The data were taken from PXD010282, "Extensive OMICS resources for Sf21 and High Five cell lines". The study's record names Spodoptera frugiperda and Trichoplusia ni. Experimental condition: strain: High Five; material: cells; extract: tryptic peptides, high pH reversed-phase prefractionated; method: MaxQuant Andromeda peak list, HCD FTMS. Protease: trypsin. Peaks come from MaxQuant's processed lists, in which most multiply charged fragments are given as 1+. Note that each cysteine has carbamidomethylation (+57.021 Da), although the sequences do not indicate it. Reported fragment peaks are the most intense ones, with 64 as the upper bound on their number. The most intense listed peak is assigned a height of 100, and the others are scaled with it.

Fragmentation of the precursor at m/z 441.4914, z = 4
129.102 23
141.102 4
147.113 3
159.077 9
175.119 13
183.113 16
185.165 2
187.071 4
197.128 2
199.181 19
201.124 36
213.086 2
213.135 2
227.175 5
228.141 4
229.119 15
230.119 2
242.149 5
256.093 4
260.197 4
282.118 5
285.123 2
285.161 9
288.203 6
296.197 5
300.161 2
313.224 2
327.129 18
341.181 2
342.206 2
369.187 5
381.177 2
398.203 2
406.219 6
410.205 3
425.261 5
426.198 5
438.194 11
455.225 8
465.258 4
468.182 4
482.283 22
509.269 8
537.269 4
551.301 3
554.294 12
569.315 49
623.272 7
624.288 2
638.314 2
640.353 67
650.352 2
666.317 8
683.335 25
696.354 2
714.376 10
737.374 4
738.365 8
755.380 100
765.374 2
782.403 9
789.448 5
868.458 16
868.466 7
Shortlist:
#1 DIKPDNVLLDASGHIR 0.99
Error: -0.5 ppm; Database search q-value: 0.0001; Stretches of unproven order: D1-I2, K3-N6
Identified fragments:
159.08	internal AS
175.12	y(1)
187.07	internal DA
199.18	internal LL-CO
201.12	a(2)
213.09	internal PD
213.14	y(3)²⁺
227.18	internal LL
229.12	b(2)
282.12	internal SGH
285.16	y(5)²⁺
288.20	y(2)
327.13	internal PDN
341.18	internal KPD
369.19	y(7)-H2O²⁺
425.26	y(3)
426.20	internal PDNV
455.23	internal KPDN
465.26	y(4)-NH3
482.28	y(4)
551.30	y(5)-H2O
569.32	y(5)
640.35	y(6)
666.32	b(6)-NH3
683.34	b(6)
737.37	y(7)-H2O
755.38	y(7)
765.37	b(7)-NH3
782.40	b(7)
868.47	y(8)